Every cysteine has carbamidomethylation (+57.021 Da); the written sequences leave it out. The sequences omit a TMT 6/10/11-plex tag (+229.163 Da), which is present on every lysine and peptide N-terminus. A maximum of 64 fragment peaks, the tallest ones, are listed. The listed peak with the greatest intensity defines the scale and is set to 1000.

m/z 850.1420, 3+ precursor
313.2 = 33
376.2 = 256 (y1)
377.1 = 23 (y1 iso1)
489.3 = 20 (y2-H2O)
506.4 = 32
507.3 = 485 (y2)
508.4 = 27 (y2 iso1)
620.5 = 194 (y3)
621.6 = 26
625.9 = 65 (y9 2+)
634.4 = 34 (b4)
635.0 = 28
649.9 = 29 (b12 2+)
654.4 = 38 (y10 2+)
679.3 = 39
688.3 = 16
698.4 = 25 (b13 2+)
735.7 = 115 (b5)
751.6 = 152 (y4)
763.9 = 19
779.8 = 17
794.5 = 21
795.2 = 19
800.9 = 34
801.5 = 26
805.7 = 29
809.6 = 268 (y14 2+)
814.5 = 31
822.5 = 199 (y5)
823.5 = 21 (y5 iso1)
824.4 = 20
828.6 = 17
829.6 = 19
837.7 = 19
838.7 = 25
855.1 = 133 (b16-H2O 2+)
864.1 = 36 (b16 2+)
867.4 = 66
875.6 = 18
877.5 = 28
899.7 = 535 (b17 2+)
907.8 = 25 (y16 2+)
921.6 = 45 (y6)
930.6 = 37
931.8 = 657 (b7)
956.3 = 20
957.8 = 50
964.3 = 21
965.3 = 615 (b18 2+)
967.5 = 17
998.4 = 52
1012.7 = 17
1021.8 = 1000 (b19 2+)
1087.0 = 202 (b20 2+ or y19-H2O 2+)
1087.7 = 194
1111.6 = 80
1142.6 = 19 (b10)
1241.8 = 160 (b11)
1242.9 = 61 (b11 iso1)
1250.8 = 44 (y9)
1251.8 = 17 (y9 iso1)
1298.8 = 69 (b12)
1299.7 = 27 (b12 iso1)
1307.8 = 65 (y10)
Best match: AGYITPVPGGVGPMTVAMLMK (99%)
Modifications: only the fixed ones | Chemical formula: C110[13C]8H196N24[15N]2O29S3 | Precursor mass error: +0.4 ppm | Backbone bonds with an ion: 13 of 20 | Protein: Bifunctional methylenetetrahydrofolate dehydrogenase/cyclohydrolase, mitochondrial (MTHFD2, P13995) | Residues: 302-322 | Precursor neutral mass: 2547.404 Da

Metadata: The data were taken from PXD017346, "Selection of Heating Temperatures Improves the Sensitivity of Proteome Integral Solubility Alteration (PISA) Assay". The material is from Homo sapiens. Digestion of the proteins employed trypsin. The peptide ions were fragmented by CID; the mass spectrometer was Orbitrap Fusion. Fragment m/z values are accurate only to about 0.5.